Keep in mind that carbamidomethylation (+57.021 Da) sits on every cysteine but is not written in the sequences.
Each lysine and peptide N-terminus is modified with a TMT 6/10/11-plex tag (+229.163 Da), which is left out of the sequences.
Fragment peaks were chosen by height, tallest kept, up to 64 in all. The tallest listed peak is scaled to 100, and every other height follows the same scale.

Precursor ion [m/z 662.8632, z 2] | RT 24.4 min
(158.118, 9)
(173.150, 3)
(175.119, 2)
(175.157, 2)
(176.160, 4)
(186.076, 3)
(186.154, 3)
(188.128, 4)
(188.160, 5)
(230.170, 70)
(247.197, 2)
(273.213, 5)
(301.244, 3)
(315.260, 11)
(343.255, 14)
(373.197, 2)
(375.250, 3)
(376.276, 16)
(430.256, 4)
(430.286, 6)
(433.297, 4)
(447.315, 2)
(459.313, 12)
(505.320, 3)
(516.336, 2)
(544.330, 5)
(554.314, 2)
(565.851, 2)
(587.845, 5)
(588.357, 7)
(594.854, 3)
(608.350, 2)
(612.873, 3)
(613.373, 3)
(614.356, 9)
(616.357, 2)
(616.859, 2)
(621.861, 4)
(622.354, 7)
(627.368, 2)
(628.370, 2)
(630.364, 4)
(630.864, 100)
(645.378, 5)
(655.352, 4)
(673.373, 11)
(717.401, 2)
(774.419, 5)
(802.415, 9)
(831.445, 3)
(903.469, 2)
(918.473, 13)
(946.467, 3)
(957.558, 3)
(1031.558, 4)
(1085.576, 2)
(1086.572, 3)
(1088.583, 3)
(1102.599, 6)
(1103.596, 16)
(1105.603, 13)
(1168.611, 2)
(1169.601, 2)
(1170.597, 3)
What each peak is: 376.276 [y(1) +K] | 343.255 [b(1) +L] | 430.286 [b(2) +S] | 544.330 [b(3) +N] | 673.373 [b(4) +E] | 802.415 [b(5) +E] | 459.313 [y(2)-CH4SO] | 588.357 [y(3)-CH4SO] | 717.401 [y(4)-CH4SO] | 831.445 [y(5)-CH4SO] | 918.473 [y(6)-CH4SO] | 315.260 [a(1)] | 516.336 [a(3)] | 645.378 [a(4)] | 774.419 [a(5)] | 630.864 [precursor-CH4SO++] | 230.170 [tag ion]
Top hit: LSNEEM(ox)K, very high, 99%
Modifications: oxidation on M6
Precursor mass error: +0.6 ppm
Explained intensity: 61%
Cleavages seen: 6 of 6
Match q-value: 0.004
Source protein: Serine/threonine-protein kinase RIO3 (Riok3, Q9DBU3)
Position in protein: 377-383
Species: Mus musculus

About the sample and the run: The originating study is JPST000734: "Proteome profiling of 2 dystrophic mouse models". Biological source: Mus musculus. The sample: strain: C57BL/6 background; material: tibialis anterior muscle; health: mixed: healthy and Duchenne muscular dystrophy models; time: 16 weeks of age; multiplexed genotypes: wild type, mdx, mdx52 (3 mice each); fraction: IEF fraction 51. Digestion protease: trypsin. Data were collected with HCD fragmentation on Q Exactive.